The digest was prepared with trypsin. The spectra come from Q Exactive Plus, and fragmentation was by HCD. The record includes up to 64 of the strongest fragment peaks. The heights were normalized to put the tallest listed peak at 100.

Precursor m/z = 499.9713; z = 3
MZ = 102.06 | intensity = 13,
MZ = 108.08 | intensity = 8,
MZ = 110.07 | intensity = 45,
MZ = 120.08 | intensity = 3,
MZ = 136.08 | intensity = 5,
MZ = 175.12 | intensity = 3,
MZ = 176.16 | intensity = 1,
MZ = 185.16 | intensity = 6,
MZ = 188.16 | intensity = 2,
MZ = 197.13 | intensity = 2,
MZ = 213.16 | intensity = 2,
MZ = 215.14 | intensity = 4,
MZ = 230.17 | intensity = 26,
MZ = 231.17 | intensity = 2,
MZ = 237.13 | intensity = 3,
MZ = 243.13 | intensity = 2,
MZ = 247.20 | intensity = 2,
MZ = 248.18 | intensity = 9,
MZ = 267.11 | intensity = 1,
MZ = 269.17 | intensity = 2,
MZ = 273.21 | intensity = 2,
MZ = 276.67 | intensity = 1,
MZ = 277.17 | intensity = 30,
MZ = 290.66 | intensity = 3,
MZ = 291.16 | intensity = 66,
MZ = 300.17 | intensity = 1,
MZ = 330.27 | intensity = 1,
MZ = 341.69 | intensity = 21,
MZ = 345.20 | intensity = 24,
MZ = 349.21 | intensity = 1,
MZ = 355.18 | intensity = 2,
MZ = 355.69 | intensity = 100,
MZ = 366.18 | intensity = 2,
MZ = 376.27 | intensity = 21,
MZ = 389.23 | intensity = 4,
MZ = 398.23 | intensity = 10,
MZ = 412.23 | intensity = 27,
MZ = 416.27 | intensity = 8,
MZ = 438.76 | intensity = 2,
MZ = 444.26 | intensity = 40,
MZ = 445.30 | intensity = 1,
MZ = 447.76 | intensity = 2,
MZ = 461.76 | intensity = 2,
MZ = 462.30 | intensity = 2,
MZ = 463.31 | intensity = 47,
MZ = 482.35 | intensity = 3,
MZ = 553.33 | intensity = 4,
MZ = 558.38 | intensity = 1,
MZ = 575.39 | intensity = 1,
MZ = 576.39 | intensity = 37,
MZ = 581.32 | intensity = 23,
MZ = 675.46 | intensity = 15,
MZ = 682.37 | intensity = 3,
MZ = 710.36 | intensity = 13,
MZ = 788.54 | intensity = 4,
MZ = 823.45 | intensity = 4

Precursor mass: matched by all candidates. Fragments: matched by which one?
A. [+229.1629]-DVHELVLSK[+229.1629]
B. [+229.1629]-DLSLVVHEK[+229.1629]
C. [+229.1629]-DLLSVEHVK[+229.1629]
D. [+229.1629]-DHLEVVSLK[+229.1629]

A

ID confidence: secure
Fragment ions: 102.06 -> imm(E) | 110.07 -> imm(H) | 185.16 -> int. LV-CO | 213.16 -> int. LV | 215.14 -> int. EL-CO | 230.17 -> intact tag | 237.13 -> int. VH | 243.13 -> int. EL | 267.11 -> int. HE | 291.16 -> b3^2 | 345.20 -> b1 | 355.69 -> b4^2 | 366.18 -> int. VHE | 376.27 -> y1 | 412.23 -> b5^2 | 416.27 -> a2 | 444.26 -> b2 | 445.30 -> y2-H2O | 461.76 -> b6^2 | 463.31 -> y2 | 553.33 -> a3 | 558.38 -> y3-H2O | 576.39 -> y3 | 581.32 -> b3 | 675.46 -> y4 | 682.37 -> a4 | 710.36 -> b4 | 788.54 -> y5 | 823.45 -> b5